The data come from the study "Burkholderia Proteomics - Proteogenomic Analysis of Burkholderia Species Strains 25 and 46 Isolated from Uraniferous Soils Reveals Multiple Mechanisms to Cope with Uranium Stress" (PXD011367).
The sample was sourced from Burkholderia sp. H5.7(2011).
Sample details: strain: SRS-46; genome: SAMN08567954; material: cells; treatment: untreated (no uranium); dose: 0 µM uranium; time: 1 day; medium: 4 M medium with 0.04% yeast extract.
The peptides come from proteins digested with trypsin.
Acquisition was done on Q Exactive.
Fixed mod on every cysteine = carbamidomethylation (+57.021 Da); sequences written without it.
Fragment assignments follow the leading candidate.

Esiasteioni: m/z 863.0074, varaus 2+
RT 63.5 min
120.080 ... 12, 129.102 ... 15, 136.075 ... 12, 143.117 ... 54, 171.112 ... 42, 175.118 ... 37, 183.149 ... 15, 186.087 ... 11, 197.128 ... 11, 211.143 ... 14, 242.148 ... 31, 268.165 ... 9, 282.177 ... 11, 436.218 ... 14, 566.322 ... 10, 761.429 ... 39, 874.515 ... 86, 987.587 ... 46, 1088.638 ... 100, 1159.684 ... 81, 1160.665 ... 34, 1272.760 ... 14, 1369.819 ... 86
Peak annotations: 175.12 [y1+ +R], 761.43 [y7+], 874.52 [y8+ +L], 987.59 [y9+ +I], 1088.64 [y10+ +T], 1159.68 [y11+ +A], 1272.76 [y12+ +L], 1369.82 [y13+ +P], 171.11 [b2+ +GI], 242.15 [b3+ +A], 566.32 [b6+ +NPL], 436.22 [b5-NH3+], 143.12 [a2+], 183.15 [internal-PL-CO], 186.09 [internal-AN], 211.14 [internal-PL]
Top hit: GIANPLATILSAAMLLR
Estimated confidence: 99%
Modified residues: none
Bond coverage: 10 of 16
Neutral mass: 1724.000 Da
Order not fixed by the main ion series: G1-I2, S11-L16